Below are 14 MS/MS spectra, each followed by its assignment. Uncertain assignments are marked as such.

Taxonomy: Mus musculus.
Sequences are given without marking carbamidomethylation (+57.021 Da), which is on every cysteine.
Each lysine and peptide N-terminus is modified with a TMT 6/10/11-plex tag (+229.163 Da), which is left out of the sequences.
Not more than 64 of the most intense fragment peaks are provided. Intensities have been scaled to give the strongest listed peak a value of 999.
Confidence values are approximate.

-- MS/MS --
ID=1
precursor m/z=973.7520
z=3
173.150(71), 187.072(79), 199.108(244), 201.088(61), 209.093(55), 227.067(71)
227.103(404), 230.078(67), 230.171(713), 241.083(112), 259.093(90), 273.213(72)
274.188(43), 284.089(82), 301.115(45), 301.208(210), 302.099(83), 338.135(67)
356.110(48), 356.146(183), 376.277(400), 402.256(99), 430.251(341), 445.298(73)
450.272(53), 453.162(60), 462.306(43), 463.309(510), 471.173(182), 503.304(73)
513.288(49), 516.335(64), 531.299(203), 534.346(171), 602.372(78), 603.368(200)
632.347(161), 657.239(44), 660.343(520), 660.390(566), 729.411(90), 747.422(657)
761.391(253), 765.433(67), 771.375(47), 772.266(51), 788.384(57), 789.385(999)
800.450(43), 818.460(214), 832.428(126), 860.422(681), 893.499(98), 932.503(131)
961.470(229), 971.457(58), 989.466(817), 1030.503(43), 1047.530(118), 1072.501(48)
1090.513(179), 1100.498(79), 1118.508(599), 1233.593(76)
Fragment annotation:
ion	m/z
y1 +K	376.277
y2 +S	463.309
y3 +A	534.346
b1 +A	301.208
b2 +E	430.251
b3 +T	531.299
b4 +E	660.343
b5 +E	789.385
b6 +A	860.422
b7 +E	989.466
b8 +E	1118.508
y2-H2O	445.298
y3-H2O	516.335
y4-H3PO4	603.368
y5-H3PO4	660.390
y6-H3PO4	747.422
y7-H3PO4	818.460
y8-H3PO4	932.503
y9-H3PO4	1047.530
y11-H3PO4	1233.593
b3-H2O	513.288
b5-H2O	771.375
b7-H2O	971.457
b8-H2O	1100.498
a1	273.213
a2	402.256
a3	503.304
a4	632.347
a5	761.391
a6	832.428
a7	961.470
a8	1090.513
int(GE)	187.072
int(EP-CO)	199.108
int(EA)	201.088
int(EP-H2O)	209.093
int(EP)	227.103
int(DN)	230.078
int(EE-H2O)	241.083
int(EE)	259.093
int(EDG-H2O)	284.089
int(DNA)	301.115
int(EDG)	302.099
int(EEP-H2O)	338.135
int(EEP)	356.146
int(PEED)	471.173
int(PEEDGE)	657.239
whole tag	230.171
Suggested sequence: AETEEAEEPEEDGEDNASGS[Phospho]ASK [0.98]
Monoisotopic mass: 2918.2232 Da | Intensity explained: 92% | Order not fixed by the main ion series: P9-S20

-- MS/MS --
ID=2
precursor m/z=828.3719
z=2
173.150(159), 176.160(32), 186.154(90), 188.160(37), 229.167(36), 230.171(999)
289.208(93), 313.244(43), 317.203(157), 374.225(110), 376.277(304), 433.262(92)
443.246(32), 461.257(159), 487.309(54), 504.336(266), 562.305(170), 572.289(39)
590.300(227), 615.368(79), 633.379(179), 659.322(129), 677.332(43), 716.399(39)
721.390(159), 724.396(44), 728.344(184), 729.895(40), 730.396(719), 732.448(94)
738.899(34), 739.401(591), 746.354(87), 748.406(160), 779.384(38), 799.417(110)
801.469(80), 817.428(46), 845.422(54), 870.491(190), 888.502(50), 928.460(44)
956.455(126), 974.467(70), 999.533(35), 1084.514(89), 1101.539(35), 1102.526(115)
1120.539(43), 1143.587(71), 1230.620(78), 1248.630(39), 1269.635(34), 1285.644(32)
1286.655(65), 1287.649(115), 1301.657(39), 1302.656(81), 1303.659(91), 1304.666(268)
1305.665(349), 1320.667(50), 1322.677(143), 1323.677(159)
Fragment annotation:
ion	m/z
y1 +K	376.277
y2 +Q	504.336
y3 +E	633.379
y4 +V	732.448
b1 +S	317.203
b2 +G	374.225
b3 +S	461.257
b4 +E	590.300
y2-NH3	487.309
y3-H2O	615.368
y5-H3PO4	801.469
b3-H2O	443.246
b4-H2O	572.289
b5-H3PO4	659.322
a1	289.208
a3	433.262
a4	562.305
precursor-H3PO4^2+	779.384
whole tag	230.171
Suggested sequence: SGSES[Phospho]S[Phospho]VEQK [0.95]
Monoisotopic mass: 1654.7258 Da | Intensity explained: 39% | Order not fixed by the main ion series: none

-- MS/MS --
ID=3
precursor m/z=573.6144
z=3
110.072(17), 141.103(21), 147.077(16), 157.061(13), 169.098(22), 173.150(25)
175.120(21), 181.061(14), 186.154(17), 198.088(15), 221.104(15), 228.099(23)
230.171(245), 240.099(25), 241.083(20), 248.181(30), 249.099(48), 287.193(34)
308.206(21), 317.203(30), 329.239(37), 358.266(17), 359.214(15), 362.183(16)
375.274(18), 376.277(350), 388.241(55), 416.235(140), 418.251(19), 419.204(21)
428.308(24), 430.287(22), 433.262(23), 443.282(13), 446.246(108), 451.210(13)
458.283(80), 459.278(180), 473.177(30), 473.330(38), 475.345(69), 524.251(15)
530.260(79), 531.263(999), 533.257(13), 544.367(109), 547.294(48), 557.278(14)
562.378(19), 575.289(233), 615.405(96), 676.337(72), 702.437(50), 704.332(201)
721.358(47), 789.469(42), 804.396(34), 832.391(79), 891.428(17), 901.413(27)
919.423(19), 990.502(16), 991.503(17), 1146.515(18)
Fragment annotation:
ion	m/z
y1 +K	376.277
y2 +V	475.345
b1 +S	317.203
b2 +E	446.246
b3 +E	575.289
b4 +E	704.332
b5 +Q	832.391
b6 +S	919.423
y1-H2O	358.266
y3-H3PO4	544.367
y4-H3PO4	615.405
y4-H3PO4^2+	308.206
y5-H3PO4	702.437
y6-H3PO4	789.469
b3-H2O	557.278
b6-H2O	901.413
b9-H3PO4	1146.515
a2	418.251
a3	547.294
a4	676.337
a5	804.396
a6	891.428
whole tag	230.171
Suggested sequence: SEEEQSSAS[Phospho]VK [0.70] or SEEEQSS[Phospho]ASVK [0.25]

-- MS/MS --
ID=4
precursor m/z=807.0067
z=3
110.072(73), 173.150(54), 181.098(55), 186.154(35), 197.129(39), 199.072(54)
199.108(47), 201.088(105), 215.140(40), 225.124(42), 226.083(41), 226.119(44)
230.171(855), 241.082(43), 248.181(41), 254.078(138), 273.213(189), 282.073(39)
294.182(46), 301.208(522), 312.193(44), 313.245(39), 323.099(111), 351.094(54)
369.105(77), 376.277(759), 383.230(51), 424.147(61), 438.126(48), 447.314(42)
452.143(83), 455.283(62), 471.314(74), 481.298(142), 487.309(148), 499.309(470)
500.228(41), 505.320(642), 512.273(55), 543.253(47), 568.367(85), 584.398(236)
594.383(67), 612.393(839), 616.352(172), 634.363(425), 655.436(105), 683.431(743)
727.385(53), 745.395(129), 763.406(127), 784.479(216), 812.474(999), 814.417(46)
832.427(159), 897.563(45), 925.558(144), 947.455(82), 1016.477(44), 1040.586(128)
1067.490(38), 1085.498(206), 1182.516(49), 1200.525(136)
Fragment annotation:
ion	m/z
y1 +K	376.277
y2 +E	505.320
y3 +E	634.363
y4 +E	763.406
b1 +A	301.208
b3 +PT	499.309
b4 +L	612.393
b5 +A	683.431
b6 +E	812.474
b7 +L	925.558
b8 +D	1040.586
y2-H2O	487.309
y3-H2O	616.352
y4-H2O	745.395
y5-H3PO4	832.427
y6-H3PO4	947.455
b3-H2O	481.298
b4-H2O	594.383
a1	273.213
a3	471.314
a4	584.398
a5	655.436
a6	784.479
a7	897.563
int(PT-H2O)	181.098
int(TL-H2O)	197.129
int(PT)	199.108
int(AE)	201.088
int(TL)	215.140
int(PTL-H2O)	294.182
int(PTL)	312.193
int(PTLA)	383.230
int(PTLAE)	512.273
whole tag	230.171
Suggested sequence: APTLAELDS[Phospho]S[Phospho]DS[Phospho]EEEK [0.99]
Monoisotopic mass: 2417.9935 Da | Intensity explained: 82% | Order not fixed by the main ion series: P2-T3, S9-S12

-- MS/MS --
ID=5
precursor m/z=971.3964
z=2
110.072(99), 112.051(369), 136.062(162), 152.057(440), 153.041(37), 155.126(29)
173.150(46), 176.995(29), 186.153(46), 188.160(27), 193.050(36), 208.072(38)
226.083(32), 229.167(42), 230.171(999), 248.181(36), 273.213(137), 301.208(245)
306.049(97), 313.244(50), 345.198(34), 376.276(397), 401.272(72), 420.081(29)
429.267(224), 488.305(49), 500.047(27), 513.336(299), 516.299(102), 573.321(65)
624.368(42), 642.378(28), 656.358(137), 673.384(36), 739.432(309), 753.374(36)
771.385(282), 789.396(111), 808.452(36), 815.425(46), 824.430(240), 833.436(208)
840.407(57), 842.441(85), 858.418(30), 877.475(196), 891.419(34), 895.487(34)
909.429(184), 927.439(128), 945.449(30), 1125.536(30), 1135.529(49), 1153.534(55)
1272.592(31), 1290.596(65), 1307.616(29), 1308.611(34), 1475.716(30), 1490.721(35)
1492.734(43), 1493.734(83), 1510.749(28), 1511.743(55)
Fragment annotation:
ion	m/z
y1 +K	376.276
y2 +H	513.336
y3 +E	642.378
y4 +P	739.432
b1 +A	301.208
b2 +Q	429.267
b3 +S	516.299
b4 +G	573.321
y3-H2O	624.368
y5-H3PO4	808.452
b5-H3PO4	656.358
b6-H3PO4	771.385
a1	273.213
a2	401.272
a3	488.305
imm H	110.072
whole tag	230.171
Suggested sequence: AQSGT[Phospho]DS[Phospho]S[Phospho]PEHK [0.99]
Monoisotopic mass: 1940.7725 Da | Intensity explained: 49% | Order not fixed by the main ion series: T5-S8

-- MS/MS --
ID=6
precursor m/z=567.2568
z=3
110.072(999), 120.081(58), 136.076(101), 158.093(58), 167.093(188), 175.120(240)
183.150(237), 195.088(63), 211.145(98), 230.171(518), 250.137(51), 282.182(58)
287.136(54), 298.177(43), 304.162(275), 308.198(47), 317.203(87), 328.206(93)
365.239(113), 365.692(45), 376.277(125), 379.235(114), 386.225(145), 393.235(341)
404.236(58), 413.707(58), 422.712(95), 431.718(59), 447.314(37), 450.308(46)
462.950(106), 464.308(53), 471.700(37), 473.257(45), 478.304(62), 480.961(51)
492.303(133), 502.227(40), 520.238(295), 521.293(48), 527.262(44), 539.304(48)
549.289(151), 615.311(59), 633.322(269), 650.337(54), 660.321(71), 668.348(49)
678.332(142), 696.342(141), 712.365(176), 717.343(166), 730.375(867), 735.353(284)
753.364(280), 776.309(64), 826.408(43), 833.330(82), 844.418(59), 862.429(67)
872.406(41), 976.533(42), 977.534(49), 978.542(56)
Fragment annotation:
ion	m/z
y1 +R	175.120
y2 +E	304.162
y4 +SE	520.238
y5 +L	633.322
y6 +P	730.375
y6^2+	365.692
b1 +S	317.203
b4 +S[Phospho]YE	776.309
b5 +G	833.330
y1-NH3	158.093
y2-NH3	287.136
y4-H2O	502.227
y5-H2O	615.311
y6-H2O	712.365
b2-H3PO4	386.225
b3-H3PO4	549.289
b4-H3PO4	678.332
b5-H3PO4	735.353
b6-H3PO4	872.406
int(GH-CO)	167.093
int(PL-CO)	183.150
int(GH)	195.088
int(PL)	211.145
int(PLS)	298.177
imm H	110.072
imm Y	136.076
whole tag	230.171
Suggested sequence: SS[Phospho]YEGHPLSEER [0.95]
Monoisotopic mass: 1698.7453 Da | Intensity explained: 65% | Order not fixed by the main ion series: S2-E4, S9-E10

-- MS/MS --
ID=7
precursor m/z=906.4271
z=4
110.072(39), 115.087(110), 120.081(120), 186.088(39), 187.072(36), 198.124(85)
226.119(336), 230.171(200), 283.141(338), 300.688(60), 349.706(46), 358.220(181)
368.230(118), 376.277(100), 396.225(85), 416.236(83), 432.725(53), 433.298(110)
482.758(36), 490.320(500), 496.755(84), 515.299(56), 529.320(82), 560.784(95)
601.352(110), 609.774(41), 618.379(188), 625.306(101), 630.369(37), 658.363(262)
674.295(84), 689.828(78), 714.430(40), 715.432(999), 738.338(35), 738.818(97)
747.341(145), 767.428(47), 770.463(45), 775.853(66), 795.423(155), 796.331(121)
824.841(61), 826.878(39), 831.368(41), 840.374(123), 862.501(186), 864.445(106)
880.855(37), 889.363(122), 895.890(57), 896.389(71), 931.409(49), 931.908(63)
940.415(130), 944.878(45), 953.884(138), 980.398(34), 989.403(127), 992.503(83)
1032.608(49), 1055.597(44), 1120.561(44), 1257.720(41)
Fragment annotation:
ion	m/z
y1 +K	376.277
y2 +G	433.298
y3 +G	490.320
y4 +Q	618.379
y5 +P	715.432
y5^2+	358.220
y6 +F	862.501
y8 +GL	1032.608
y10 +PQ	1257.720
b2 +GE	416.236
b3 +L	529.320
b4 +E	658.363
b5 +H	795.423
b8^2+ +S[Phospho]QQ	609.774
b9^2+ +E	674.295
b10^2+ +E	738.818
b11^2+ +D	796.331
b12^2+ +G	824.841
b13^2+ +E	889.363
b14^2+ +E	953.884
b15^2+ +A	989.403
y4-NH3	601.352
y5-NH3^2+	349.706
b6-H3PO4	864.445
b6-H3PO4^2+	432.725
b7-H3PO4	992.503
b7-H3PO4^2+	496.755
b8-H3PO4	1120.561
b8-H3PO4^2+	560.784
b9-H3PO4^2+	625.306
b10-H3PO4^2+	689.828
b11-H3PO4^2+	747.341
b12-H3PO4^2+	775.853
b13-H3PO4^2+	840.374
b13-NH3^2+	880.855
b14-H2O^2+	944.878
b15-H3PO4^2+	940.415
b15-H2O^2+	980.398
a4	630.369
a5	767.428
int(QG)	186.088
int(GE)	187.072
int(PQ-CO)	198.124
int(PQ)	226.119
int(PQG)	283.141
int(PQGL)	396.225
imm H	110.072
imm F	120.081
whole tag	230.171
Suggested sequence: GELEHS[Phospho]QQEEDGEEAMVGTPQGLFPQGGK [0.99]
Monoisotopic mass: 3621.6700 Da | Intensity explained: 88% | Order not fixed by the main ion series: G1-E2, S6-Q8, M16-T19, P20-Q21, G22-L23

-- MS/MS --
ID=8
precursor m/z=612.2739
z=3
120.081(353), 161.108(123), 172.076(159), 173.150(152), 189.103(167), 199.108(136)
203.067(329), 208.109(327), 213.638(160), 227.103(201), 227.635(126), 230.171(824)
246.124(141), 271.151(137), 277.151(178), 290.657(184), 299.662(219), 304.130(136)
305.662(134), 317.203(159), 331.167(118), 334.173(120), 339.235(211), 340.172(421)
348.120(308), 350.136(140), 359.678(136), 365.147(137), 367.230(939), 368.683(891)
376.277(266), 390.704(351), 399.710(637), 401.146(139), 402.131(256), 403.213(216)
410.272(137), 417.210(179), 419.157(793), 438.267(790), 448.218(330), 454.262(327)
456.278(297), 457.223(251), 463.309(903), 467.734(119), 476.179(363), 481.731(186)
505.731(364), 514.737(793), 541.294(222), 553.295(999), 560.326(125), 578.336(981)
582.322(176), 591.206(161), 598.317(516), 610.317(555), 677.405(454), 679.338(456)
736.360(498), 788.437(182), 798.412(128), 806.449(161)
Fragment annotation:
ion	m/z
y1 +K	376.277
y2 +S	463.309
y3 +D	578.336
y4 +V	677.405
y5 +E	806.449
b1 +S	317.203
b2 +H	454.262
b2^2+	227.635
b3 +S	541.294
b3^2+	271.151
b4 +G	598.317
b4^2+	299.662
y3-H2O	560.326
y5-H2O	788.437
b4-H2O^2+	290.657
b5-H3PO4^2+	334.173
whole tag	230.171
Suggested sequence: SHSGS[Phospho]S[Phospho]PEVDSK [0.98]
Monoisotopic mass: 1833.7953 Da | Intensity explained: 28% | Order not fixed by the main ion series: S5-P7

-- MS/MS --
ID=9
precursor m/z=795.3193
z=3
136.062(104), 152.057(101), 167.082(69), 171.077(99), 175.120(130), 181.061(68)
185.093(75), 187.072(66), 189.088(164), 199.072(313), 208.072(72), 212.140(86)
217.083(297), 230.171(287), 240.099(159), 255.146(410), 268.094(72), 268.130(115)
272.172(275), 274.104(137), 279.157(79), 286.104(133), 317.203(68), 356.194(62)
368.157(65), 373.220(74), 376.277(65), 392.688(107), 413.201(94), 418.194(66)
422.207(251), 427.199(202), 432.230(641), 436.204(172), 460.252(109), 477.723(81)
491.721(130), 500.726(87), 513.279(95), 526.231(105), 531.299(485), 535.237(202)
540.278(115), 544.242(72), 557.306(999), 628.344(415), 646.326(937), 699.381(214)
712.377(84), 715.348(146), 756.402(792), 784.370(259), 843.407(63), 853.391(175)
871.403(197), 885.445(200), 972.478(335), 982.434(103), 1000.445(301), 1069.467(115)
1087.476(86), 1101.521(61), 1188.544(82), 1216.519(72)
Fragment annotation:
ion	m/z
y1 +R	175.120
y2 +P	272.172
y3 +T	373.220
y4 +S	460.252
y5 +P	557.306
y5^2+	279.157
y6 +A	628.344
y7 +A	699.381
y8 +G	756.402
y9 +E	885.445
y10 +S	972.478
y11 +E	1101.521
y12 +S	1188.544
b1 +S	317.203
b2 +D	432.230
b3 +V	531.299
b4 +D	646.326
y2-NH3	255.146
y3-NH3	356.194
y5-NH3	540.278
b5-H3PO4	715.348
int(PS-H2O)	167.082
int(ST-H2O)	171.077
int(PS)	185.093
int(EG)	187.072
int(ST)	189.088
int(SE-H2O)	199.072
int(SE)	217.083
int(SEG)	274.104
whole tag	230.171
Suggested sequence: SDVDS[Phospho]S[Phospho]SESESEGAAPSTPR [0.40] or SDVDS[Phospho]SS[Phospho]ESESEGAAPSTPR [0.25] or SDVDSS[Phospho]S[Phospho]ESESEGAAPSTPR [0.20] or SDVDS[Phospho]SSES[Phospho]ESEGAAPSTPR [0.05]

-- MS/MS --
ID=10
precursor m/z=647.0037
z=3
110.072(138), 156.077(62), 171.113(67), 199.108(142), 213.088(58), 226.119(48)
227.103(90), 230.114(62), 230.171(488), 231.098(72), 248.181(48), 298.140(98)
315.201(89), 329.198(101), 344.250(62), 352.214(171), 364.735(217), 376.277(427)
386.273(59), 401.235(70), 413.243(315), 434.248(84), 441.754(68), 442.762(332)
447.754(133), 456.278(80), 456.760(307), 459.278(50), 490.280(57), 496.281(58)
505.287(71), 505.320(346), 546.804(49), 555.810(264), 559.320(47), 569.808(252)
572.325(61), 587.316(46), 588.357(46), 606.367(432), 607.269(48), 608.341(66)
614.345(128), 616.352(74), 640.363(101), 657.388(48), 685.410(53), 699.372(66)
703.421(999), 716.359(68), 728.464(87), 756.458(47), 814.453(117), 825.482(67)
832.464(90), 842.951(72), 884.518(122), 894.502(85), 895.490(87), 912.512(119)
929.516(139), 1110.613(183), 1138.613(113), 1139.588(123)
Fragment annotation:
ion	m/z
y1 +K	376.277
y2 +E	505.320
y3 +T	606.367
y4 +P	703.421
y4^2+	352.214
y5 +E	832.464
y6 +P	929.516
b1 +R	386.273
b4 +SPS	657.388
b4^2+	329.198
b5 +V	756.458
y3-H2O	588.357
y4-H2O	685.410
y5-H2O	814.453
b2-NH3	456.278
b4-NH3	640.363
b6-H3PO4	825.482
b6-H3PO4^2+	413.243
b7-H3PO4	912.512
b7-H3PO4^2+	456.760
b8-H3PO4^2+	505.287
b9-H3PO4	1138.613
b9-H3PO4^2+	569.808
a5	728.464
precursor-H3PO4^3+	614.345
int(PT-CO)	171.113
int(PT)	199.108
int(TE-H2O)	213.088
int(PE)	227.103
int(TE)	231.098
whole tag	230.171
Suggested sequence: RSPSVS[Phospho]SPEPTEK [0.80] or RSPSVSS[Phospho]PEPTEK [0.20]

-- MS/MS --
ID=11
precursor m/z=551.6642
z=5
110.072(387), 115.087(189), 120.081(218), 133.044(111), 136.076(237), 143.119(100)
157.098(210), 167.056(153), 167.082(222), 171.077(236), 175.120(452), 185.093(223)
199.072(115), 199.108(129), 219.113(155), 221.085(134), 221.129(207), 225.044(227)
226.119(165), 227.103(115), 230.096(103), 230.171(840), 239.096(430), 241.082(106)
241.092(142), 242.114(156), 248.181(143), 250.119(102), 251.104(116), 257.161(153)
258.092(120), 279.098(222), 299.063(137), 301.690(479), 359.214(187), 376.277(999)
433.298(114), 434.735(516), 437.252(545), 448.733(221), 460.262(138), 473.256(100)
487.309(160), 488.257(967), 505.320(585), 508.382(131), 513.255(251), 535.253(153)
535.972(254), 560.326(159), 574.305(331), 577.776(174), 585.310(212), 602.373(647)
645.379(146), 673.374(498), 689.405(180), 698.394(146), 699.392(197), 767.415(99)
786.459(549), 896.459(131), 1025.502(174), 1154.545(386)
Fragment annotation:
ion	m/z
y1 +K	376.277
y2 +E	505.320
y3 +P	602.373
y3^2+	301.690
y4 +S	689.405
y5 +P	786.459
b1 +E	359.214
b2 +E	488.257
b3 +P	585.310
b4 +L	698.394
y2-H2O	487.309
b5-H3PO4	767.415
b6-H3PO4	896.459
b7-H3PO4	1025.502
b8-H3PO4	1154.545
a2	460.262
imm C(cam)	133.044
whole tag	230.171
Suggested sequence: EEPLS[Phospho]EEEPCTSTAVPSPEK [0.99]
Monoisotopic mass: 2753.2760 Da | Intensity explained: 42% | Order not fixed by the main ion series: S5-V15

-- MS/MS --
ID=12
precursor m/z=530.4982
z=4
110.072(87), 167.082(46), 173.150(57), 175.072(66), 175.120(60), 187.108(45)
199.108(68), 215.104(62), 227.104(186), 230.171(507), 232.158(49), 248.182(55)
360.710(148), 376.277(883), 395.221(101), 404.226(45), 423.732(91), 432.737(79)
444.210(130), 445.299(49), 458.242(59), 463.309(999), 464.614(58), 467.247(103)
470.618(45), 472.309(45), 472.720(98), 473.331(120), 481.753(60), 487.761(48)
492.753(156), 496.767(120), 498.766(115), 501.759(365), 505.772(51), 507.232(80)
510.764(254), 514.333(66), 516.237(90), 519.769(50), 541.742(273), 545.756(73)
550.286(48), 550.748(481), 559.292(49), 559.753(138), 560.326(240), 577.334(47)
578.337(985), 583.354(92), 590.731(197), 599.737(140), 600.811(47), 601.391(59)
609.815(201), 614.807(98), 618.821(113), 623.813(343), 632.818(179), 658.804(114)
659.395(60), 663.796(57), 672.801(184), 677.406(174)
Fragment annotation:
ion	m/z
y1 +K	376.277
y2 +S	463.309
y2^2+	232.158
y3 +D	578.337
y4 +V	677.406
b2 +QR	514.333
y2-H2O	445.299
y3-H2O	560.326
y4-H2O	659.395
b3-H3PO4	583.354
b4-H3PO4^2+	360.710
b5-H3PO4^2+	444.210
b6-H3PO4^2+	472.720
b7-H3PO4^2+	516.237
b8-H3PO4^2+	559.753
b8-H2O^2+	599.737
b10-H3PO4^2+	672.801
int(SS)	175.072
int(VD-CO)	187.108
int(PE-CO)	199.108
int(VD)	215.104
int(PE)	227.104
imm H	110.072
whole tag	230.171
Suggested sequence: QRS[Phospho]HS[Phospho]GSSPEVDSK [0.45] or QRS[Phospho]HSGS[Phospho]SPEVDSK [0.20] or QRS[Phospho]HSGSS[Phospho]PEVDSK [0.20]

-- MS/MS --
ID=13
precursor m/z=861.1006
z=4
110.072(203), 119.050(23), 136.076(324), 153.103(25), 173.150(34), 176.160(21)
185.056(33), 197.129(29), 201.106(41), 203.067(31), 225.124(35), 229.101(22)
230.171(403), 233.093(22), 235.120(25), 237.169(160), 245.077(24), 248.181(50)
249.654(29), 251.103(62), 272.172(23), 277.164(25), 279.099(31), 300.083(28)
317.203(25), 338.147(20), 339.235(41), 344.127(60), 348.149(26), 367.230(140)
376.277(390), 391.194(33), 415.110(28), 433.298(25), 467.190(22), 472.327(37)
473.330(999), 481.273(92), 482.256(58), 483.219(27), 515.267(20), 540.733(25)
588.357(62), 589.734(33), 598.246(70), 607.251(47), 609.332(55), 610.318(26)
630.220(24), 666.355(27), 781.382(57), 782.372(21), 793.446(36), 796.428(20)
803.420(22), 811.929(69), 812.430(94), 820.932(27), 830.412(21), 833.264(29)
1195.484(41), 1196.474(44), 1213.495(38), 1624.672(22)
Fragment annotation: none made
Suggested sequence: none found

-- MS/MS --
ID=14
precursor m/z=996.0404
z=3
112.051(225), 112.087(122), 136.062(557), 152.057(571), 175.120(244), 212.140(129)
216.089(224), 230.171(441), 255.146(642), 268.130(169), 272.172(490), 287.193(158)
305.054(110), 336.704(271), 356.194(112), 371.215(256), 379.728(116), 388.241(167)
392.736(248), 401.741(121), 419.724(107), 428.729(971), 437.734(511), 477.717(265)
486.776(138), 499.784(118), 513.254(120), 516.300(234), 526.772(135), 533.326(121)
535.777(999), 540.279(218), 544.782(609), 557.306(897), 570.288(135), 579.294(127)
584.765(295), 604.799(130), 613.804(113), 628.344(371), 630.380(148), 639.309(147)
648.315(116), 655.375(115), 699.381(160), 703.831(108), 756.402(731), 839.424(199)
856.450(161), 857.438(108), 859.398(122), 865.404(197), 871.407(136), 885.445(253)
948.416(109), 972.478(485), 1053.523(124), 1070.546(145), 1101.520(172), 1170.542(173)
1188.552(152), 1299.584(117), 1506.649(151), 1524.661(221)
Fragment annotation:
ion	m/z
y1 +R	175.120
y2 +P	272.172
y5 +PST	557.306
y6 +A	628.344
y7 +A	699.381
y8 +G	756.402
y9 +E	885.445
y10 +S	972.478
y11 +E	1101.520
b1 +G	287.193
b2 +T	388.241
b3 +Q	516.300
b4^2+ +R	336.704
b6^2+ +S[Phospho]D	477.717
b8^2+ +VD	584.765
y2-NH3	255.146
y3-NH3	356.194
y5-NH3	540.279
y12-H3PO4	1170.542
y13-H3PO4	1299.584
b4-NH3	655.375
b5-H3PO4^2+	371.215
b6-H3PO4	856.450
b6-H3PO4^2+	428.729
b8-H3PO4	1070.546
b8-H3PO4^2+	535.777
b9-H3PO4^2+	579.294
imm R-NH3	112.087
whole tag	230.171
Suggested sequence: GTQRS[Phospho]DVDSS[Phospho]S[Phospho]ES[Phospho]ESEGAAPSTPR [0.65] or GTQRS[Phospho]DVDS[Phospho]SS[Phospho]ES[Phospho]ESEGAAPSTPR [0.15] or GTQRS[Phospho]DVDS[Phospho]S[Phospho]S[Phospho]ESESEGAAPSTPR [0.10] or GTQRS[Phospho]DVDS[Phospho]S[Phospho]SES[Phospho]ESEGAAPSTPR [0.05]